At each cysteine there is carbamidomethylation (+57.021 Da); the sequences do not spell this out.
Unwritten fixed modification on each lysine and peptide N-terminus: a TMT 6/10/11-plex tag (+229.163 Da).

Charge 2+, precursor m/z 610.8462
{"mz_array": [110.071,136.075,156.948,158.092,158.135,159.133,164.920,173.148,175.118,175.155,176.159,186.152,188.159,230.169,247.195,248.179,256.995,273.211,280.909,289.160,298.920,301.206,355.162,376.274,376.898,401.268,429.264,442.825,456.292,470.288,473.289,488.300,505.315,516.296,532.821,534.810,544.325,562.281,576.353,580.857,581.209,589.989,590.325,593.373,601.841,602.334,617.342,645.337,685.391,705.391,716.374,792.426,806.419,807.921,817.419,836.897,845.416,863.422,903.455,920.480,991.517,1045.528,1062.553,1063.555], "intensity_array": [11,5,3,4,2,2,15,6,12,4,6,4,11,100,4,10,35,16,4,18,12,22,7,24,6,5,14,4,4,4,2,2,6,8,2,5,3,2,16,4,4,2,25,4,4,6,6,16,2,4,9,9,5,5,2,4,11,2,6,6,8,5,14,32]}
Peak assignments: 230.169 is tag ion, 273.211 is a1, 301.206 is b1, 376.274 is y1, 401.268 is a2, 429.264 is b2, 488.300 is a3, 505.315 is y2, 516.296 is b3, 576.353 is y3, 601.841 is p-H2O²⁺, 602.334 is p-NH3²⁺, 617.342 is a4, 645.337 is b4, 705.391 is y4, 716.374 is b5, 792.426 is y5, 817.419 is a6, 845.416 is b6, 903.455 is y6-NH3, 920.480 is y6
Ranking:
1) AQSEAEK 99%
Modifications: only the fixed ones | Monoisotopic mass: 1219.6814 Da | Mass error: -2.9 ppm | Intensity explained: 47% | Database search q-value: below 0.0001 | Measured neutral mass: 1219.678 Da | Order not fixed by the main ion series: none

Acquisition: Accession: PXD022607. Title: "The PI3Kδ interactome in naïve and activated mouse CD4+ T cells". Organism(s): Mus musculus. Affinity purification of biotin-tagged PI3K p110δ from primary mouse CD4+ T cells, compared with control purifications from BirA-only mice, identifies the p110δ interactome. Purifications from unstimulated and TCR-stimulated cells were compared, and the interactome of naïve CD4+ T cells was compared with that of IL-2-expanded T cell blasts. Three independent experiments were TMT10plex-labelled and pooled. Sample details: material: CD4+ T cell blasts; extract: streptavidin affinity purification; mixed: p110δ-AviTag vs control pull-down, unstimulated vs TCR-stimulated. The digest was prepared with trypsin. Instrument: Q Exactive Plus, HCD.